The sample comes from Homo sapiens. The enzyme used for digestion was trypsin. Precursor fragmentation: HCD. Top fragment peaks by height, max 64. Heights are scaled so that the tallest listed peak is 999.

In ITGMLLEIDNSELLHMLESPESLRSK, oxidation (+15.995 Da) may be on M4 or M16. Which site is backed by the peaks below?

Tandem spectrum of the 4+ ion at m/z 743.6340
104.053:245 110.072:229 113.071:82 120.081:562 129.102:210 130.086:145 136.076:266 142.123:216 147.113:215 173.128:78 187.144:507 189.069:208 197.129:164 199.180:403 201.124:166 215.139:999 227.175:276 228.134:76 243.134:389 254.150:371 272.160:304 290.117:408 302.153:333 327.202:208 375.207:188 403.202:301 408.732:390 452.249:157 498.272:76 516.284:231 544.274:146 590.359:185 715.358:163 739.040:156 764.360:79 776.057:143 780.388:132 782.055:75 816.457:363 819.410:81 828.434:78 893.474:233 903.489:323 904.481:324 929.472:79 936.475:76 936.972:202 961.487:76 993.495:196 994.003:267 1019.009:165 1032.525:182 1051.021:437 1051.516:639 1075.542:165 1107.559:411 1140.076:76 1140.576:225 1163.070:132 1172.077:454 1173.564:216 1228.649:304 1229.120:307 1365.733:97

It is M16, and not M4, that fits y18(2+) at 1051.021, y19(2+) at 1107.559 and y20(2+) at 1172.077. Result: site M16, ITGMLLEIDNSELLHM[Oxidation]LESPESLRSK.

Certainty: very strong, 99%
Labelled peaks: 104.053 immonium M; 110.072 immonium H; 129.102 y1-H2O; 130.086 y1-NH3; 147.113 y1; 173.128 internal-SL-CO; 187.144 a2; 189.069 internal-GM; 197.129 b2-H2O; 199.180 internal-LL-CO; 201.124 internal-SL; 215.139 b2; 227.175 internal-LL; 243.134 internal-LE; 254.150 b3-H2O; 272.160 b3; 290.117 internal-TGM; 302.153 internal-GML; 375.207 a4; 403.202 b4; 408.732 y7(2+); 452.249 y8(2+); 498.272 b5-H2O; 516.284 b5; 590.359 y5; 715.358 y12(2+); 816.457 y7; 819.410 y21(3+); 828.434 y14(2+); 903.489 y8; 904.481 y16-CH4SO(2+); 936.475 y16(2+); 961.487 b17-H2O(2+); 993.495 y17(2+); 994.003 y17(2+) M+1; 1019.009 y18-CH4SO(2+); 1032.525 y9; 1051.021 y18(2+); 1051.516 y18(2+) M+1; 1107.559 y19(2+); 1140.076 y20-CH4SO(2+); 1163.070 y20-H2O(2+); 1172.077 y20(2+); 1228.649 y11-CH4SO